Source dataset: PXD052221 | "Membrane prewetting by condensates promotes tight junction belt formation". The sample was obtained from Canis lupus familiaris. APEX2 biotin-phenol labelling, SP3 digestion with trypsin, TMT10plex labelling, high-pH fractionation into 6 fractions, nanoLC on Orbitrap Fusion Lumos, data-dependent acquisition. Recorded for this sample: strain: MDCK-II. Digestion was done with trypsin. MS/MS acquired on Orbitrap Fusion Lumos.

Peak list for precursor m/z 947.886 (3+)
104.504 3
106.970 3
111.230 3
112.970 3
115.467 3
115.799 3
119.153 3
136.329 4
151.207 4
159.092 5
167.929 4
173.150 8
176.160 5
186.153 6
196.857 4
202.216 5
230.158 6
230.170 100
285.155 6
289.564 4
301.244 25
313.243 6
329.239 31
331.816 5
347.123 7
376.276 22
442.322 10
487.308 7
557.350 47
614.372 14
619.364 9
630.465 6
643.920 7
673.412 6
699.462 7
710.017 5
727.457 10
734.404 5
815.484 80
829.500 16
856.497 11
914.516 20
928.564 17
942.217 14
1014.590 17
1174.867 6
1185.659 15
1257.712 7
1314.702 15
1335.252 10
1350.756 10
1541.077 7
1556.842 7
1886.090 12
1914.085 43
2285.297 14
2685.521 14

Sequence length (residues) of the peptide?
It has 19 residues.

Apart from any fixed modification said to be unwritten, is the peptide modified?
Yes, it is modified: a TMT 6/10/11-plex tag on the N-terminus, a TMT 6/10/11-plex tag on K13 and a TMT 6/10/11-plex tag on K19.

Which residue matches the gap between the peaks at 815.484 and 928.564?
Observed 113.080, residue mass 113.084, matched to leucine or isoleucine (L/I).

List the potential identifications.
[TMT6plex]-VIDGLETLDELEK[TMT6plex]LPVNEK[TMT6plex] (0.99)

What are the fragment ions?
230.17 is cleaved tag | 815.48 is y5 | 557.35 is b3 | 1914.09 is b13 | 329.24 is b1 | 301.24 is a1 | 376.28 is y1 | 928.56 is y6 | 1314.70 is b10 | 1185.66 is b9 | 942.22 is parent-NH3^3 | 614.37 is b4 | 2285.30 is y16 | 1886.09 is a13 | 856.50 is b6 | 727.46 is b5 | 442.32 is b2 | 619.36 is y3 | 487.31 is y2-H2O | 699.46 is a5

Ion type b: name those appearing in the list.
b1, b2, b3, b4, b5, b6, b9, b10 and b13.